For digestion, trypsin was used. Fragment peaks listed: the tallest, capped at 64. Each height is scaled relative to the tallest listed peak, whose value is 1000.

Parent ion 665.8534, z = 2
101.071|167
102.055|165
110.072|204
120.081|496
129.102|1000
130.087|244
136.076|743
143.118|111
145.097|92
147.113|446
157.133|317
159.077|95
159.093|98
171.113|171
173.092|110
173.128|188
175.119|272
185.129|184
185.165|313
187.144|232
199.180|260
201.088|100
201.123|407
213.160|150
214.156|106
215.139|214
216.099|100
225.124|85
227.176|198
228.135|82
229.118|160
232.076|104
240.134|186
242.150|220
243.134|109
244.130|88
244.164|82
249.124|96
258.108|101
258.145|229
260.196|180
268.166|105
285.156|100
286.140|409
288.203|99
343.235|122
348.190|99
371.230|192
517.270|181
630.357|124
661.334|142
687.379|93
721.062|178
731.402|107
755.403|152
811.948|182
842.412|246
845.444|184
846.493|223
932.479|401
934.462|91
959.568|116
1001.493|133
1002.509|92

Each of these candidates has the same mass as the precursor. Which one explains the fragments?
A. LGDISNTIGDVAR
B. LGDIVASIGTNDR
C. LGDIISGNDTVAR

The answer is LGDISNTIGDVAR, option A. A count of matched b and y ions gives 8 for A, 4 for B and 4 for C.

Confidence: almost certain
Interpreted peaks:
  175.119 y(1)
  517.270 y(5)
  630.357 y(6)
  731.402 y(7)
  845.444 y(8)
  932.479 y(9)
  171.113 b(2)
  286.140 b(3)
  143.118 a(2)
  258.145 a(3)